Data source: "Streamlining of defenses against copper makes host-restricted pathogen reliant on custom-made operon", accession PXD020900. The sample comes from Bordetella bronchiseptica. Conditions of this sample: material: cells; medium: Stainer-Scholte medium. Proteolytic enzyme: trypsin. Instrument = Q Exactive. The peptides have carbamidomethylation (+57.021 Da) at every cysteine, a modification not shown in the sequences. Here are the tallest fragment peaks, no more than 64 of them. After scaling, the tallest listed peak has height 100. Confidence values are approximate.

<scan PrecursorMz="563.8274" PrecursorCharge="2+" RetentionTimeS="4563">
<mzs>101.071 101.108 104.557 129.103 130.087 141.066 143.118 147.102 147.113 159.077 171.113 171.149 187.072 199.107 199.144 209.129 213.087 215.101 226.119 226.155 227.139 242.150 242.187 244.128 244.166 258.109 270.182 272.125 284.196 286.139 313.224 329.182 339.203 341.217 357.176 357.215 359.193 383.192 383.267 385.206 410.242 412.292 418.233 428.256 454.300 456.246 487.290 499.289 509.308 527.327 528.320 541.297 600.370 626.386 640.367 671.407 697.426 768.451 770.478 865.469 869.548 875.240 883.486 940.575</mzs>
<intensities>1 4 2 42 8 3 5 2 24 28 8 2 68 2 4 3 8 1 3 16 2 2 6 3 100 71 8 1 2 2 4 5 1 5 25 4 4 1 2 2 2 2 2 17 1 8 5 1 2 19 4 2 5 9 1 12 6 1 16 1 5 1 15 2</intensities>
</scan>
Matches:
  DAAVVALKDPK | 0.99
Molecular formula: C50H87N13O16; Monoisotopic mass: 1125.6394 Da; Intensity explained: 85%; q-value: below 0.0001; Organism: Bordetella bronchiseptica; Stretches of unproven order: D1-A2
Assignments: 101.108 is immonium K | 129.103 is y1-H2O | 130.087 is y1-NH3 | 143.118 is int(AV-CO) | 147.113 is y1 | 159.077 is a2 | 171.113 is int(AV) | 171.149 is int(VV-CO) | 187.072 is b2 | 199.144 is int(VV) | 213.087 is int(DP) | 226.155 is y2-H2O | 227.139 is y2-NH3 | 242.150 is int(AAV) | 242.187 is int(LK) | 244.128 is int(KD) | 244.166 is y2 | 258.109 is b3 | 270.182 is int(AVV) | 284.196 is int(VAL) | 313.224 is int(ALK) | 329.182 is a4 | 341.217 is int(AAVV) | 357.176 is b4 | 357.215 is int(LKD) | 359.193 is y3 | 383.267 is int(VVAL) | 412.292 is int(VALK) | 456.246 is b5 | 487.290 is y4 | 600.370 is y5 | 640.367 is b7 | 671.407 is y6 | 770.478 is y7 | 869.548 is y8 | 883.486 is b9 | 940.575 is y9